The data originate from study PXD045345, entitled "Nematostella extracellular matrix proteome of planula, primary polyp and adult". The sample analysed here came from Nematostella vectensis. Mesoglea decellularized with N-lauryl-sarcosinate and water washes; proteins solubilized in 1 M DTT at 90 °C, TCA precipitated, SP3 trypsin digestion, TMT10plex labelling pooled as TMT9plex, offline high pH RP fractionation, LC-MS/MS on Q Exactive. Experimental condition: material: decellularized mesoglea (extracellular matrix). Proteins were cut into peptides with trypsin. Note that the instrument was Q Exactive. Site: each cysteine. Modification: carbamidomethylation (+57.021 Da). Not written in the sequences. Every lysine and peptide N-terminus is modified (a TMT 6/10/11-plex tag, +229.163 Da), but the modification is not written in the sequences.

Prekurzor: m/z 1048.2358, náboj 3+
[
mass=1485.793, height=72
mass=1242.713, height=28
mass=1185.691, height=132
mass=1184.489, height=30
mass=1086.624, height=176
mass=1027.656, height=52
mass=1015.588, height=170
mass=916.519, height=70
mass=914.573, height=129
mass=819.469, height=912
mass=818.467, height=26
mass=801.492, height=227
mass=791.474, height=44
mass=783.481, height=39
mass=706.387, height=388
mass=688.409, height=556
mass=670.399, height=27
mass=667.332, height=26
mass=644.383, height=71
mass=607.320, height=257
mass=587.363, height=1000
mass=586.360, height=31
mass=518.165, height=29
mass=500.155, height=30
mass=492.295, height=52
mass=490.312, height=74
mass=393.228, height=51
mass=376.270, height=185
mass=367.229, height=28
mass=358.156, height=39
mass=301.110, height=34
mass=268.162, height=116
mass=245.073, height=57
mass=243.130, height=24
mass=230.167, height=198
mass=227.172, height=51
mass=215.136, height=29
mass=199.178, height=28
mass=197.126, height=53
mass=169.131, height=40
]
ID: YVDVIPVAVGNEGSEDELLLLTPNK
Posterior probability: 0.90
Modifications: only the fixed ones | Elemental formula: C136[13C]8H234N30[15N]2O45 | Theoretical neutral mass: 3141.7215 Da | Precursor error: -11.4 ppm | Backbone bonds with an ion: 18 of 24 | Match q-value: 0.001 | Order not fixed by the main ion series: N11-E12, G13-L18
Fragment assignments: 169.131 = int. PV-28 | 197.126 = int. PV | 199.178 = int. LL-28 | 215.136 = int. LT | 227.172 = int. LL | 230.167 = tag ion | 243.130 = int. EL | 245.073 = int. ED | 268.162 = int. PVA | 301.110 = int. GNE | 358.156 = int. DEL | 367.229 = int. PVAV | 376.270 = y1 | 393.228 = b1 | 490.312 = y2 | 492.295 = b2 | 587.363 = y3 | 607.320 = b3 | 670.399 = y4-18 | 688.409 = y4 | 706.387 = b4 | 783.481 = y5-18 | 791.474 = a5 | 801.492 = y5 | 819.469 = b5 | 914.573 = y6 | 916.519 = b6 | 1015.588 = b7 | 1027.656 = y7 | 1086.624 = b8 | 1185.691 = b9 | 1242.713 = b10 | 1485.793 = b12